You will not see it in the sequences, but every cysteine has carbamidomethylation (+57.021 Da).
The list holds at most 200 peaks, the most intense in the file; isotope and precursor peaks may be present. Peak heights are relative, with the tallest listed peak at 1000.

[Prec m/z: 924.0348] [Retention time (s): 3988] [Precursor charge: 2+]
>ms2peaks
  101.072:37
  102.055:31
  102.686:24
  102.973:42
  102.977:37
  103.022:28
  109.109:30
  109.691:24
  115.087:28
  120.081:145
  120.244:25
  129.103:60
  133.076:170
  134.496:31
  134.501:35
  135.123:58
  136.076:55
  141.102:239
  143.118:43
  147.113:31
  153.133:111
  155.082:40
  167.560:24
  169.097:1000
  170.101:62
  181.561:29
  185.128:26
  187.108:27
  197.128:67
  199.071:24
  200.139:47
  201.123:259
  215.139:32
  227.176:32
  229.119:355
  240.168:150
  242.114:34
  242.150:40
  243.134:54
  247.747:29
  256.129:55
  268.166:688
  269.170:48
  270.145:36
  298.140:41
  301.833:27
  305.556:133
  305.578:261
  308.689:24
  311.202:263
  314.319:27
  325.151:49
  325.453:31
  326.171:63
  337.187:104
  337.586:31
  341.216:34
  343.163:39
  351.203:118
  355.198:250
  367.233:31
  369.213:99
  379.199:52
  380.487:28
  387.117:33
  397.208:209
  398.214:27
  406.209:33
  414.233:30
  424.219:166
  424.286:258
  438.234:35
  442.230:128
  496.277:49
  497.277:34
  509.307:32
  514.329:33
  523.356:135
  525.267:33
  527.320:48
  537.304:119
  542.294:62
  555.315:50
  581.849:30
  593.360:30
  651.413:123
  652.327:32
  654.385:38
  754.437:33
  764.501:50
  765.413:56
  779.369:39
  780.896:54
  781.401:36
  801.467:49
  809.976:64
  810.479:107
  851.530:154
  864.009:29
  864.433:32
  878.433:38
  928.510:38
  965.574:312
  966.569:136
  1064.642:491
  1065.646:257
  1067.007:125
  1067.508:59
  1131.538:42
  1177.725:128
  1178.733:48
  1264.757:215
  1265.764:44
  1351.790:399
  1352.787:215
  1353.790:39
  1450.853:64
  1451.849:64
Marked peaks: imm Q at 101.072; imm E at 102.055; y1-H2O at 135.123; y1 at 153.133; a2 at 201.123; b2 at 229.119; y2 at 240.168; int(PAV) at 268.166; int(PAV) isotope at 269.170; int(EPA) at 298.140; y3 at 311.202; b3 at 326.171; int(IQV) at 341.216; int(PAVS) at 355.198; a4 at 369.213; b4-H2O at 379.199; b4 at 397.208; b4 isotope at 398.214; int(SIVN) at 414.233; y4 at 424.286; int(PAVSS) at 442.230; b5 at 496.277; b5 isotope at 497.277; y5 at 523.356; int(PAVSSI) at 555.315; y6 at 651.413; b7-H2O at 652.327; y7 at 764.501; b8-H2O at 765.413; y16-NH3 2+ at 801.467; y16 2+ at 809.976; y16 2+ isotope at 810.479; y8 at 851.530; y9 at 965.574; y9 isotope at 966.569; y10 at 1064.642; y10 isotope at 1065.646; y11 at 1177.725; y11 isotope at 1178.733; y12 at 1264.757; y12 isotope at 1265.764; y13 at 1351.790; y13 isotope at 1352.787; y13 2nd isotope at 1353.790; y14 at 1450.853; y14 isotope at 1451.849
Peptide: VEPAVSSIVNSIQVLASK(+6.02)
Certainty: very high, 99%
Calculated mass: 1846.0507 Da
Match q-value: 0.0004
Protein's organism: Mus musculus
Order taken from the database: V1-E2

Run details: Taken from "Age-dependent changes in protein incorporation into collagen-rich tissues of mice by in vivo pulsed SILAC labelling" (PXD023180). Sample origin: Mus musculus. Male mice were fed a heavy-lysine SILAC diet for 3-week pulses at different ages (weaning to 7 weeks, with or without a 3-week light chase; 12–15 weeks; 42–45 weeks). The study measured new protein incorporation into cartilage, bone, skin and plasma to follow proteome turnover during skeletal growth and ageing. Conditions of this sample: treatment: pulsed SILAC heavy lysine diet. Proteolytic enzyme: trypsin. The peptide ions were fragmented by HCD.